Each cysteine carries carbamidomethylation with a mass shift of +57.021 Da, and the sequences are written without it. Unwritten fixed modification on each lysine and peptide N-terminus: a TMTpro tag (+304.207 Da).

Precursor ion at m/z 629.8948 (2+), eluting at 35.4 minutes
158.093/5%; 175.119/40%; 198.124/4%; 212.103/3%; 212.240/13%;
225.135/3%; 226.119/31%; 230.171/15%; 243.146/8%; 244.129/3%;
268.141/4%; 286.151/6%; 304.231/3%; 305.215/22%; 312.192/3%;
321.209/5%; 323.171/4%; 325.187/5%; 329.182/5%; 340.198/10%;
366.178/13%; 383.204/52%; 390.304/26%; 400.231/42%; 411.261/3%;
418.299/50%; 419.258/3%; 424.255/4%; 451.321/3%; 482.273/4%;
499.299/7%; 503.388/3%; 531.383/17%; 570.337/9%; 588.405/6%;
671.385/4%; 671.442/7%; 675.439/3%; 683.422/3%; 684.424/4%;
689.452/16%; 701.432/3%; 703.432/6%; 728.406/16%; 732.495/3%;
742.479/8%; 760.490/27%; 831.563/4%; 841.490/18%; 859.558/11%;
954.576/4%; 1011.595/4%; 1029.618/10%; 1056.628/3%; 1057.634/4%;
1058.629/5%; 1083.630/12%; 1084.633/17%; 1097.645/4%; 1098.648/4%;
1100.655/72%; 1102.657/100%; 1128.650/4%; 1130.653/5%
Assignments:
y_1 175.12
y_3 400.23
y_4 499.30
y_5 570.34
y_6 671.39
y_7 728.41
y_8 841.49
b_1 418.30
b_2 531.38
b_3 588.41
b_4 689.45
b_5 760.49
b_6 859.56
y_1-17 158.09
y_2-17 286.15
y_3-17 383.20
y_4-17 482.27
b_4-18 671.44
b_5-18 742.48
a_1 390.30
a_2 503.39
a_5 732.50
a_6 831.56
PQ-28 internal 198.12
PQ internal 226.12
VPQ internal 325.19
GTAV internal 329.18
tag ion 305.22
Best hit: LIGTAVPQR
Match confidence: firm
Competing matches: none
PTMs: only the fixed ones
Chemical formula: C50[13C]7H100N14[15N]2O15
Monoisotopic mass: 1257.7730 Da
Mass error: +1.7 ppm
Matched intensity: 54%
Protein match: Microtubule-associated protein RP/EB family member 3 (Mapre3, Q5XIT1)
Position in protein: 152-160
Species: Rattus norvegicus
Order not fixed by the main ion series: P7-Q8

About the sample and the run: The sample analysed here came from Rattus norvegicus. Sample details: material: whole brain. Proteolysis: trypsin. Instrument used: Orbitrap Fusion. Fragmentation used: HCD.